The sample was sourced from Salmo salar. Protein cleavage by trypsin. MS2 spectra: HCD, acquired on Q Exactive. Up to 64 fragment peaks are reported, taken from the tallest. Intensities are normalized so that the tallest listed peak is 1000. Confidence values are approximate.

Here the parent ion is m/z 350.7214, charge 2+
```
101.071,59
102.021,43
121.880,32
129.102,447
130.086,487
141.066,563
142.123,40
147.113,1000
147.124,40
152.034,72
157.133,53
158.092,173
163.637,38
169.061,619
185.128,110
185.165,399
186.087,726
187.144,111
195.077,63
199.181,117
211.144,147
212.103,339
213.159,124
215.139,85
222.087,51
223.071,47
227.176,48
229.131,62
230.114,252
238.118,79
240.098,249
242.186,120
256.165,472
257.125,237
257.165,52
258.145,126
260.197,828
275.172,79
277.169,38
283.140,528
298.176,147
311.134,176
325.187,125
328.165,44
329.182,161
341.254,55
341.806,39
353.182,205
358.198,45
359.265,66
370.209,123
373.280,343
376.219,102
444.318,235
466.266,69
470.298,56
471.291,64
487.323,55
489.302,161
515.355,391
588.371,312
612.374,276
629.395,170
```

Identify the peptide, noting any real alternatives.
{"ANAALLK": "99%"}

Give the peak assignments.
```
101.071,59 unknown
102.021,43 unknown
121.880,32 unknown
129.102,447 y1-18
130.086,487 y1-17
141.066,563 unknown
142.123,40 unknown
147.113,1000 y1
147.124,40 unknown
152.034,72 unknown
157.133,53 AL-28 internal
158.092,173 a2
163.637,38 unknown
169.061,619 b2-17
185.128,110 AL internal
185.165,399 unknown
186.087,726 b2
187.144,111 unknown
195.077,63 unknown
199.181,117 LL-28 internal
211.144,147 unknown
212.103,339 unknown
213.159,124 unknown
215.139,85 unknown
222.087,51 unknown
223.071,47 unknown
227.176,48 LL internal
229.131,62 a3
230.114,252 unknown
238.118,79 unknown
240.098,249 b3-17
242.186,120 y2-18
256.165,472 AAL internal
257.125,237 b3
257.165,52 unknown
258.145,126 unknown
260.197,828 y2
275.172,79 unknown
277.169,38 unknown
283.140,528 unknown
298.176,147 unknown
311.134,176 b4-17
325.187,125 unknown
328.165,44 b4
329.182,161 unknown
341.254,55 unknown
341.806,39 unknown
353.182,205 unknown
358.198,45 unknown
359.265,66 unknown
370.209,123 NAAL internal
373.280,343 y3
376.219,102 unknown
444.318,235 y4
466.266,69 unknown
470.298,56 unknown
471.291,64 unknown
487.323,55 unknown
489.302,161 unknown
515.355,391 y5
588.371,312 unknown
612.374,276 y6-17
629.395,170 y6
```

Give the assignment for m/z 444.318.
The peak at m/z 444.318 is assigned to y4, which represents the last 4 residues (ALLK), charge 1+.

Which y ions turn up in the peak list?
y1, y2, y3, y4, y5 and y6.

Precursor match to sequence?
The m/z calculates to 350.7212, so the error is +0.5 ppm.